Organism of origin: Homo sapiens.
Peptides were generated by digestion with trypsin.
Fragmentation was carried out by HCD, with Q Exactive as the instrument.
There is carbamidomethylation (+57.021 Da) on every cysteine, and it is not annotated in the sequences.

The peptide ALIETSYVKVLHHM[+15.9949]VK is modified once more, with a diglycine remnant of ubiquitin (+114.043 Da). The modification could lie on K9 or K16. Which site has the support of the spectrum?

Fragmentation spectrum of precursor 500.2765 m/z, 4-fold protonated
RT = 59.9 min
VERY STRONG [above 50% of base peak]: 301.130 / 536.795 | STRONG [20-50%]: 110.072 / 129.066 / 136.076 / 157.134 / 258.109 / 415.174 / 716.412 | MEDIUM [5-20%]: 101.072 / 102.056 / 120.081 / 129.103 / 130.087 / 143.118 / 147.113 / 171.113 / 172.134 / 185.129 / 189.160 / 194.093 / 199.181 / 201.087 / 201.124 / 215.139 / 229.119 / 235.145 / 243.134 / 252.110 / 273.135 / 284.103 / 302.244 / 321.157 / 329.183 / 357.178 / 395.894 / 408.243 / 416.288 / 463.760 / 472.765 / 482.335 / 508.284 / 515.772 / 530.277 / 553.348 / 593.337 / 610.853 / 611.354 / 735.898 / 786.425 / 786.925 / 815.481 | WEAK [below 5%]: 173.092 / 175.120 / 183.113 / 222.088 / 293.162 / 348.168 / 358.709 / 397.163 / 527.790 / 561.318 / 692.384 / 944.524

Checked against y1 at 147.113 and y4 at 530.277: K9 fits, no fit for K16. Localized to K9: ALIETSYVK[+114.0429]VLHHM[+15.9949]VK.

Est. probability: 99%
Fragment annotation:
157.134 a2
136.076 immonium Y
110.072 immonium H
129.103 y1-H2O
102.056 immonium E
185.129 b2
130.087 y1-NH3
147.113 y1
735.898 y11^2
786.925 y12^2 iso1
611.354 y9^2 iso1
610.853 y9^2
530.277 y4
786.425 y12^2
561.318 y8^2
692.384 y10^2